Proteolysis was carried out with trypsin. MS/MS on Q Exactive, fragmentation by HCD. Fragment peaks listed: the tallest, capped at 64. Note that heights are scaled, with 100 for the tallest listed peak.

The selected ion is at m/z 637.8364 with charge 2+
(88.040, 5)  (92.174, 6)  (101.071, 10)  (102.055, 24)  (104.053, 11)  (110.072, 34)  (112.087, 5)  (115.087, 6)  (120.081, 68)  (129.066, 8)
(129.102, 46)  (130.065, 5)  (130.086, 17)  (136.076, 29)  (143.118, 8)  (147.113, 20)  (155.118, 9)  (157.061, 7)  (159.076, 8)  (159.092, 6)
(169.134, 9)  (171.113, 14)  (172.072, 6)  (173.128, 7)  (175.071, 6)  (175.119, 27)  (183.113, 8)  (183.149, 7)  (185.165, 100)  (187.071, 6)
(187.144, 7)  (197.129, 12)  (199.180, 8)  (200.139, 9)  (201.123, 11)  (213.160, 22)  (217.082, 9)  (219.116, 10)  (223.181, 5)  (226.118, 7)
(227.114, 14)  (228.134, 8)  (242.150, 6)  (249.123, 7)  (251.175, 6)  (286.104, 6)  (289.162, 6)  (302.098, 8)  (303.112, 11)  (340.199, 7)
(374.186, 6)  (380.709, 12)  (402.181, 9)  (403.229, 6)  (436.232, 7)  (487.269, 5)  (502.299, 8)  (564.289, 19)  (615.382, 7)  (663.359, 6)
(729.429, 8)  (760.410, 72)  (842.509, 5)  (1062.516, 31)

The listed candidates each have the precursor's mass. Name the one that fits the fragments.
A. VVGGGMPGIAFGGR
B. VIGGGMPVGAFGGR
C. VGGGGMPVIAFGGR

Choice B (VIGGGMPVGAFGGR).

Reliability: firm, 99%
Peak assignments: internal-GA-CO (101.071); M immonium (104.053); R-NH3 immonium (112.087); F immonium (120.081); internal-GA (129.066); internal-IG-CO (143.118); internal-PV-CO (169.134); internal-IG (171.113); internal-GGG (172.072); y1 (175.119); a2 (185.165); internal-PV (197.129); b2 (213.160); internal-IGG (228.134); y3 (289.162); internal-GGGM (303.112); y8^2 (380.709); y4 (436.232); y6 (564.289); y7 (663.359); y8 (760.410); y12 (1062.516)
Probable second peptide in the scan: SSEELNLVIDR [z=2] - b2 (175.071); y3 (403.229); y4 (502.299); y5 (615.382); y6 (729.429); y7 (842.509)